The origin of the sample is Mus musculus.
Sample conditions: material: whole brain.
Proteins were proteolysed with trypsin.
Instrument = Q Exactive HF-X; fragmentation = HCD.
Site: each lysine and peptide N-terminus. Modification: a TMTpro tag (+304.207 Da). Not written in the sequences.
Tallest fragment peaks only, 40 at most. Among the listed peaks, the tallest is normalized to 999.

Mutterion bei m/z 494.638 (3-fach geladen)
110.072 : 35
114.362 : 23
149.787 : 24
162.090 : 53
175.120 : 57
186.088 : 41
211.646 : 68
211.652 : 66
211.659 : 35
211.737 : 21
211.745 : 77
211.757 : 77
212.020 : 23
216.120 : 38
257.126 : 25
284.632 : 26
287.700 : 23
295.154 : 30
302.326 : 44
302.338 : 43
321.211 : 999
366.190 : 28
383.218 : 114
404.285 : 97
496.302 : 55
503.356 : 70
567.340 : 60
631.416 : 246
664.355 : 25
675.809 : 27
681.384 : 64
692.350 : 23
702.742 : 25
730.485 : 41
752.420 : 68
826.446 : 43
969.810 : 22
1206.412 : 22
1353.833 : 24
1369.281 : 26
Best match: VVAGVANALAHR
Reliability: very strong, 99%
Matched intensity: 35%; Backbone bonds with an ion: 9 of 11; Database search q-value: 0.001; Protein's organism: Bos taurus; Residues the ladder does not order: A3-G4, A10-H11
Interpreted peaks:
ion	m/z
immonium H	110.07
y1	175.12
int(ANA)	257.13
y2-NH3	295.15
y3-NH3	366.19
y3	383.22
b1	404.29
y4	496.30
b2	503.36
y5	567.34
b4	631.42
y6-NH3	664.36
y6	681.38
b5	730.49
y7	752.42